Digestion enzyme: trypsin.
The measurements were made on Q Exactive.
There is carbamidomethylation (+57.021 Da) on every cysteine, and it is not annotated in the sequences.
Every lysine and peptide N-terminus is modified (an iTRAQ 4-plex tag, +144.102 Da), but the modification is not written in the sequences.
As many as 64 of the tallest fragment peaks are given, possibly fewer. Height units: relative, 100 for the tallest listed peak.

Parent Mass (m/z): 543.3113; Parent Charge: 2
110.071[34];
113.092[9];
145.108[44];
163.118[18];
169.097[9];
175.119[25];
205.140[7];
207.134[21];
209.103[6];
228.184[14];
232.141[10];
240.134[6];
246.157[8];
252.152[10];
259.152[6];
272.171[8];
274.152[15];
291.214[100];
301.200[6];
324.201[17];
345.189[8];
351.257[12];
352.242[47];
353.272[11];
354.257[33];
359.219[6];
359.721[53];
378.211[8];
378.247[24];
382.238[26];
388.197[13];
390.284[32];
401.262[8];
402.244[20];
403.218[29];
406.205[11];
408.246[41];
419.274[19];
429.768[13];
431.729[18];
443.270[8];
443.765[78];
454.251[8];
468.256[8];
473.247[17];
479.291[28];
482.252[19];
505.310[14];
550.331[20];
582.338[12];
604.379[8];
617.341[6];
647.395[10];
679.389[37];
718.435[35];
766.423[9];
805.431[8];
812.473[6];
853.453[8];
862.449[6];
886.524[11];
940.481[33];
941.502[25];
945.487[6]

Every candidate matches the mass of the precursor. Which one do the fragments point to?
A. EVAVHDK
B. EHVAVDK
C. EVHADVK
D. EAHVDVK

D

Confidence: confident
Interpreted peaks: Imm-H = 110.071 | intact tag = 145.108 | a(1)+ = 246.157 | b(1)+ = 274.152 | y(1)+ = 291.214 | b(2)+ = 345.189 | y(2)+ = 390.284 | a(3)+ = 454.251 | b(3)+ = 482.252 | y(3)+ = 505.310 | y(4)+ = 604.379 | y(6)+ = 812.473